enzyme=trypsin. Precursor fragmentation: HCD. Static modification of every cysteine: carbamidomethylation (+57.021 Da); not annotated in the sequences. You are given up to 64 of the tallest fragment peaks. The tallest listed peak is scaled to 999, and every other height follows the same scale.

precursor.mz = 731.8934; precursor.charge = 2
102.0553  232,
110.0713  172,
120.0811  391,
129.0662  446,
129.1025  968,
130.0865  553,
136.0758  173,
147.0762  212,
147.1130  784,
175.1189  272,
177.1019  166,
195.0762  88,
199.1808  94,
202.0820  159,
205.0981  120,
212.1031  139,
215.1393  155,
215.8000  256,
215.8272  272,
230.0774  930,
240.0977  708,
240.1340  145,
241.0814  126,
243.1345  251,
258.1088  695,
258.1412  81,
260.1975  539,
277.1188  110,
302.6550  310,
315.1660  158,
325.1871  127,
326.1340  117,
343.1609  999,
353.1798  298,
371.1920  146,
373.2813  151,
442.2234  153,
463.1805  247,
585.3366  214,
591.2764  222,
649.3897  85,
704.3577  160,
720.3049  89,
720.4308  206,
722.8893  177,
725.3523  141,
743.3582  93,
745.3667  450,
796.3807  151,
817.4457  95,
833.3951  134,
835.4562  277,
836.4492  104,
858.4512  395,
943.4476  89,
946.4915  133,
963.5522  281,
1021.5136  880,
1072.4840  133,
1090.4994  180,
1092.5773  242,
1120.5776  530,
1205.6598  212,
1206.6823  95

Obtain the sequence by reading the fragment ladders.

The neutral mass is 1461.772 Da for the 2+ precursor at m/z 731.8934.

For the y series, read from the C-terminus and start from water plus a proton (19.018):
y1 147.1130: +128.0952 = K
y2 260.1975: +113.0845 = L/I
y3 373.2813: +113.0838 = L/I
y5 649.3897: +276.1084 = a gap that may be E + F (this step gives no order)
y6 720.4308: +71.0411 = A
y7 835.4562: +115.0254 = D
y8 963.5522: +128.0960 = K
Intact peptide (MH+) less the final y ion: 499.23 = an unread stretch

Start at 1.007 (a proton) and follow the b series from the N-terminus:
b2 258.1088: +257.1015 = a gap that may be A + W, or C(+57.02) + P, or E + Q (this step gives no order)
b3 371.1920: +113.0832 = L/I
b? 743.3582: +372.1662 = a gap consistent with W + W
b? 1090.4994: +347.1412 = an unread stretch
Gap from the last b ion to MH+ - H2O: 354.27 = an unread stretch

Given the precursor mass, the b ion at 371.1920 and the y ion at 963.5522 break bonds that are 129.04 apart: E

Combined: {257.1015}LEKDA{276.1084}LLK. These steps give only the mass of each gap. Mass does not tell L from I, so L stands for either.

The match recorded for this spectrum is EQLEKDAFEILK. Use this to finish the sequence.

257.1015: EQ, 257.101 by calculation
276.1084: FE, 276.111 by calculation
Its calculated mass is 1461.772 Da, and the precursor gives 1461.772.

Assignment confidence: 99%
Peak identities:
147.1130 y1
260.1975 y2
373.2813 y3
649.3897 y5
720.4308 y6
835.4562 y7
963.5522 y8
258.1088 b2
371.1920 b3
743.3582 b6
1090.4994 b9
129.1025 y1-H2O
130.0865 y1-NH3
817.4457 y7-H2O
240.0977 b2-H2O
241.0814 b2-NH3
353.1798 b3-H2O
725.3523 b6-H2O
796.3807 b7-H2O
943.4476 b8-H2O
102.0553 a1
722.8893 precursor-H2O++
315.1660 int(KDA)
463.1805 int(DAFE)
120.0811 imm(F)